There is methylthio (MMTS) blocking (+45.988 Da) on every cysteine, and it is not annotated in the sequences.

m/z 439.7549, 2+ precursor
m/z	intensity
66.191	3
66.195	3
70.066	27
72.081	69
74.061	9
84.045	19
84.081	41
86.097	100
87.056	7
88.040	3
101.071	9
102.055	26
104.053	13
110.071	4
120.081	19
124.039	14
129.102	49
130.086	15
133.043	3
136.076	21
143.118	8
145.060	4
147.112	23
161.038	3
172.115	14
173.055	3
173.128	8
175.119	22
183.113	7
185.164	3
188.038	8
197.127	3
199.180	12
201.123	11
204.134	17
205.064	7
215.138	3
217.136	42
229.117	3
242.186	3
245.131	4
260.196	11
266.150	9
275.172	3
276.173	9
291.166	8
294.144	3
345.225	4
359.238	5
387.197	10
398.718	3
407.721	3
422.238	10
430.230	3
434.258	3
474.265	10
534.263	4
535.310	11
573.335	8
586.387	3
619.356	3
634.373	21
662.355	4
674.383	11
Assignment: MIVTSSLK, 0.98
Chemical formula: C38H71N9O12S
Precursor mass error: +1.1 ppm
Intensity explained: 51%
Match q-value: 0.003
Neutral mass: 877.495 Da
Order not fixed by the main ion series: M1-I2
Interpreted peaks:
66.191	3	n/a
66.195	3	n/a
70.066	27	n/a
72.081	69	imm(V)
74.061	9	imm(T)
84.045	19	n/a
84.081	41	imm(K-17)
86.097	100	imm(L/I)
87.056	7	n/a
88.040	3	n/a
101.071	9	n/a
102.055	26	n/a
104.053	13	imm(M)
110.071	4	n/a
120.081	19	n/a
124.039	14	n/a
129.102	49	y1-18
130.086	15	y1-17
133.043	3	n/a
136.076	21	n/a
143.118	8	n/a
145.060	4	n/a
147.112	23	y1
161.038	3	n/a
172.115	14	n/a
173.055	3	n/a
173.128	8	n/a
175.119	22	n/a
183.113	7	n/a
185.164	3	n/a
188.038	8	n/a
197.127	3	n/a
199.180	12	n/a
201.123	11	n/a
204.134	17	n/a
205.064	7	n/a
215.138	3	n/a
217.136	42	a2
229.117	3	n/a
242.186	3	y2-18
245.131	4	b2
260.196	11	y2
266.150	9	n/a
275.172	3	n/a
276.173	9	n/a
291.166	8	n/a
294.144	3	n/a
345.225	4	n/a
359.238	5	n/a
387.197	10	n/a
398.718	3	n/a
407.721	3	n/a
422.238	10	n/a
430.230	3	n/a
434.258	3	y4
474.265	10	n/a
534.263	4	n/a
535.310	11	y5
573.335	8	n/a
586.387	3	n/a
619.356	3	n/a
634.373	21	y6
662.355	4	n/a
674.383	11	n/a

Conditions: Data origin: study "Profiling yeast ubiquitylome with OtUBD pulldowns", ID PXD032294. The biological source of the sample is Saccharomyces cerevisiae. The sample: material: whole cell lysate, affinity pulldown eluate; medium: YPD; time: mid-exponential phase. The digest was prepared with trypsin. The spectra were recorded on Q Exactive.